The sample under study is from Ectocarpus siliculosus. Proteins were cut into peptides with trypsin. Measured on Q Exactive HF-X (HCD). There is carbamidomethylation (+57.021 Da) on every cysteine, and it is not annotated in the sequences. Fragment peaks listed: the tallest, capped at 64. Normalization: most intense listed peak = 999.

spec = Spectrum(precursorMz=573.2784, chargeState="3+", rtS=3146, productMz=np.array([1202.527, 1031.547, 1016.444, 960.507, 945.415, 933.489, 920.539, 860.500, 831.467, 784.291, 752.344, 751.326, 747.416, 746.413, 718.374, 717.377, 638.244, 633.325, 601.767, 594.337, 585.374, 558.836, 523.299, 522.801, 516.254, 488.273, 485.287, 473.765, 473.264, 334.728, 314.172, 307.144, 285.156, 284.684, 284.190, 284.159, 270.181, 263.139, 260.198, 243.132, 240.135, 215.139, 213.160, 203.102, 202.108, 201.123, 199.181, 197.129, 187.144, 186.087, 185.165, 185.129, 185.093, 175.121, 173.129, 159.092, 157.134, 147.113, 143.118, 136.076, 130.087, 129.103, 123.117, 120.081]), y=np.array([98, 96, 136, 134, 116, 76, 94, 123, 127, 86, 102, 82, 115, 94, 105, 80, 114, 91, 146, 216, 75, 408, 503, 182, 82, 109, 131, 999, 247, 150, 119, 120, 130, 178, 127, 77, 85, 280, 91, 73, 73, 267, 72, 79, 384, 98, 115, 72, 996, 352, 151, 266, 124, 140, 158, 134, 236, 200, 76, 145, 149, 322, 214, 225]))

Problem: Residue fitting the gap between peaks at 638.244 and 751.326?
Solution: Delta = 113.082; match: leucine or isoleucine (L/I) (residue mass 113.084).

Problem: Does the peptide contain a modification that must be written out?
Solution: Negative.

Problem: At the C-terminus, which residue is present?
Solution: Lysine, K.

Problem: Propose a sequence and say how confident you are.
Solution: TLTTVWAGHLSDECK, very high

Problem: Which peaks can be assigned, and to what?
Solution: 147.113 -> y1, 307.144 -> y2, 638.244 -> y5, 751.326 -> y6, 945.415 -> y8, 1016.444 -> y9, 1202.527 -> y10, 601.767 -> y10^2, 752.344 -> y13^2, 215.139 -> b2, 129.103 -> y1-18, 130.087 -> y1-17, 197.129 -> b2-18, 187.144 -> a2, 159.092 -> immonium W

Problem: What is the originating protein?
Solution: Ribosomal protein L3 (Esi_0110_0046, D7FHR5), residues 134 to 148.

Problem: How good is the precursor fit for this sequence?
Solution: -0.4 ppm, based on a calculated m/z of 573.2786.